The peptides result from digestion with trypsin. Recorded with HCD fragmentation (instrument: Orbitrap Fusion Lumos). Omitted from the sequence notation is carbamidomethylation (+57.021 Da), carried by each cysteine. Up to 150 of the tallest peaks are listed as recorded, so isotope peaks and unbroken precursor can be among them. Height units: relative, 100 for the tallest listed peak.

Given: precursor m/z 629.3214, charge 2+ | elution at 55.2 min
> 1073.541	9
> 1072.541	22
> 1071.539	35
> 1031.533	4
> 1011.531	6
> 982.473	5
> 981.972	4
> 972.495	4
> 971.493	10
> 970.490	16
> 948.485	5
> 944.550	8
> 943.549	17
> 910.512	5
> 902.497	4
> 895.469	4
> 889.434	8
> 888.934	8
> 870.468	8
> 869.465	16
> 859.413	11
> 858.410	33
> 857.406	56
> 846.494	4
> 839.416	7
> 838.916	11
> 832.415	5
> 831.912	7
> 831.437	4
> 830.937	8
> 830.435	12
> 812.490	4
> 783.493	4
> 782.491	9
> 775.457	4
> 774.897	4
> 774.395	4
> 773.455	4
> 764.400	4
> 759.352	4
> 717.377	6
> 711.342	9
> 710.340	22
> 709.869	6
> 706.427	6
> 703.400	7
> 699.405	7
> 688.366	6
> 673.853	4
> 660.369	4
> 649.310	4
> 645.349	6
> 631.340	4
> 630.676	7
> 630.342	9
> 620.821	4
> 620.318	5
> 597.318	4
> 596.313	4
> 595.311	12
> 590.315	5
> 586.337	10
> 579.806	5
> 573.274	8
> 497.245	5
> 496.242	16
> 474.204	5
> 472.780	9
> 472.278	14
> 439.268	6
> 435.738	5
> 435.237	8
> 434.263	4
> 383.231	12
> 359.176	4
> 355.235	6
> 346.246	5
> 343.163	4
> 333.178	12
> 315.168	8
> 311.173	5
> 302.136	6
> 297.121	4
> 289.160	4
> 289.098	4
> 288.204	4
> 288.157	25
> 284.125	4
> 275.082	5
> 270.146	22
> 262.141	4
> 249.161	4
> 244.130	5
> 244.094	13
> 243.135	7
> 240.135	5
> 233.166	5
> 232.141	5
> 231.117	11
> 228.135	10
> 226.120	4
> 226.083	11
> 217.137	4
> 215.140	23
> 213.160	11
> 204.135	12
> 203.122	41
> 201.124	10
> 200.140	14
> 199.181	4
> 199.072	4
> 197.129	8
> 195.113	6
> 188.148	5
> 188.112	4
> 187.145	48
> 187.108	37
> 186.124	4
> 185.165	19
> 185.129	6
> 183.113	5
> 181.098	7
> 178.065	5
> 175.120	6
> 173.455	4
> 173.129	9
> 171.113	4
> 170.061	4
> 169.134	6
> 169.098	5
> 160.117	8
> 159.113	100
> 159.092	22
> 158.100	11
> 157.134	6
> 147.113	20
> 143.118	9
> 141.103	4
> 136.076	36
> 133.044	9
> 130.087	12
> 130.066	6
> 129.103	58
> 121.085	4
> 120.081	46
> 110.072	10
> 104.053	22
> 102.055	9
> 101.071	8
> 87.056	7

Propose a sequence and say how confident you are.
SVTLFDVYEGK
Estimated confidence: 99%

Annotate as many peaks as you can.
a(2) 159.113, y(1)-H2O 129.103, y(7) 857.406, internal TL-CO 187.145, imm. F 120.081, b(2) 187.108, imm. Y 136.076, y(9) 1071.539, y(7) isotope 858.410, b(3) 288.157, internal TL 215.140, b(3)-H2O 270.146, y(9) isotope 1072.541, y(6) 710.340, y(1) 147.113, y(8) 970.490, y(4) 496.242, y(5) 595.311, y(2) 204.135, b(4)-H2O 383.231, y(3) 333.178, y(1)-NH3 130.087, y(7) 2nd isotope 859.413, y(8) isotope 971.493, internal VT 201.124, imm. E 102.055, y(6) isotope 711.342, internal VT-CO 173.129, y(9) 2nd isotope 1073.541, a(2) isotope 160.117, internal TL-H2O 197.129, y(3)-H2O 315.168, internal VT-H2O 183.113, b(2)-H2O 169.098, internal TL-CO isotope 188.148, precursor-H2O(2+) 620.318, y(4) isotope 497.245, precursor-H2O(2+) isotope 620.821, y(2)-H2O 186.124, y(5) isotope 596.313, y(8) 2nd isotope 972.495, imm. F isotope 121.085, b(2) isotope 188.112, b(3) isotope 289.160

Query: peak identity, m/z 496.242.
The annotation at m/z 496.242 is y(4), which stands for the last 4 residues (YEGK), charge 1+.

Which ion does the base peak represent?
What appears at m/z 159.113 is a(2), namely the first 2 residues (SV), charge 1+, minus CO.